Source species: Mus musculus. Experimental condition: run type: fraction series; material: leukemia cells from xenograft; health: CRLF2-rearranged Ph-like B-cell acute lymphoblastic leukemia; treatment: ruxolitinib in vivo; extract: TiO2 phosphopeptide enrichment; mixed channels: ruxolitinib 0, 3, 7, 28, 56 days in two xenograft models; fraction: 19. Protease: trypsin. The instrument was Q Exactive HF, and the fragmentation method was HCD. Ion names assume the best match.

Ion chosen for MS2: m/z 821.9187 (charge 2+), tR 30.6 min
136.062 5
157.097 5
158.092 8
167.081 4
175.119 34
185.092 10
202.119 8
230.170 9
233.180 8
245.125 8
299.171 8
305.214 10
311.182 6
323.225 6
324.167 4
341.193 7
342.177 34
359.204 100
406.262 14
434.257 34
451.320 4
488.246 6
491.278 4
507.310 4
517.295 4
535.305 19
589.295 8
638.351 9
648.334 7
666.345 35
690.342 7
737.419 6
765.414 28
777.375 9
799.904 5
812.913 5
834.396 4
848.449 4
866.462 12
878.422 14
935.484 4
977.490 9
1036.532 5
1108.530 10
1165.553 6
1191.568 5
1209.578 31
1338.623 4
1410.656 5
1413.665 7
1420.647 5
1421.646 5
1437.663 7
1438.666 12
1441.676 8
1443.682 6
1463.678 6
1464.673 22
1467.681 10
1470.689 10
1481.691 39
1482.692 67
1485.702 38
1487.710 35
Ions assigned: 175.119 = y1+, 777.375 = y7+, 878.422 = y8+, 977.490 = y9+, 1108.530 = y10+, 406.262 = b1+, 535.305 = b2+, 666.345 = b3+, 765.414 = b4+, 866.462 = b5+, 158.092 = y1-NH3+, 517.295 = b2-H2O+, 648.334 = b3-H2O+, 848.449 = b5-H2O+, 507.310 = a2+, 638.351 = a3+, 737.419 = a4+, 812.913 = precursor-H2O++, 305.214 = whole tag
Matches:
  [TMTpro]-TEMVTISDASQ[Deamidated]R (confidence 90%)
Molecular formula: C61[13C]7H116N16[15N]2O26S
Precursor mass error: +1.5 ppm
Bonds covered: 6 of 11
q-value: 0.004
Source protein: Band 4.1-like protein 2 (Epb41l2, O70318)
Residues: 858-869
Protein's organism: Mus musculus
Measured neutral mass: 1641.823 Da
Stretches of unproven order: I6-Q11